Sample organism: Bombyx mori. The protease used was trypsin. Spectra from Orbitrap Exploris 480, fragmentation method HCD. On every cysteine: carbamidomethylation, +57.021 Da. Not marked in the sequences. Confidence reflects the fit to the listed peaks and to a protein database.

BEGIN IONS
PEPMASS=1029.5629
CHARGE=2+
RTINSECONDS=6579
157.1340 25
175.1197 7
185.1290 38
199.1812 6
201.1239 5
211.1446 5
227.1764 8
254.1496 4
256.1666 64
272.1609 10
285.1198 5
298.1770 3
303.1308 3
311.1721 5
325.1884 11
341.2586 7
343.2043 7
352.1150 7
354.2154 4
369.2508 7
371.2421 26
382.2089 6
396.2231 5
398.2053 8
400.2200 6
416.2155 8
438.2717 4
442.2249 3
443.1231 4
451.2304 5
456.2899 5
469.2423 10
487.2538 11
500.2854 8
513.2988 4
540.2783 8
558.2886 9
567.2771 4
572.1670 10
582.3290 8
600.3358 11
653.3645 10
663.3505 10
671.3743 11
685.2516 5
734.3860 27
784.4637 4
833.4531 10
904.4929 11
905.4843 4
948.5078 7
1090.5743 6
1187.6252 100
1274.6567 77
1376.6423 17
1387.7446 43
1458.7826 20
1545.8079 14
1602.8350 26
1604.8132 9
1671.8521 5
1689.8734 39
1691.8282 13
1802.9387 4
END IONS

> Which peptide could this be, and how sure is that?
AIALSGSALSPWAVAYEPVR
Confidence: highly likely
Close rivals: -

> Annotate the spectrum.
175.1197 [y1] | 371.2421 [y3] | 500.2854 [y4] | 663.3505 [y5] | 734.3860 [y6] | 833.4531 [y7] | 904.4929 [y8] | 1090.5743 [y9] | 1187.6252 [y10] | 1274.6567 [y11] | 1387.7446 [y12] | 1458.7826 [y13] | 1545.8079 [y14] | 1602.8350 [y15] | 1689.8734 [y16] | 1802.9387 [y17] | 185.1290 [b2] | 256.1666 [b3] | 369.2508 [b4] | 600.3358 [b7] | 671.3743 [b8] | 784.4637 [b9] | 354.2154 [y3-NH3] | 1671.8521 [y16-H2O] | 438.2717 [b5-H2O] | 582.3290 [b7-H2O] | 653.3645 [b8-H2O] | 157.1340 [a2] | 341.2586 [a4] | 201.1239 [LS internal] | 254.1496 [ALS-H2O internal] | 272.1609 [ALS internal] | 298.1770 [LSP internal] | 303.1308 [SGSA internal]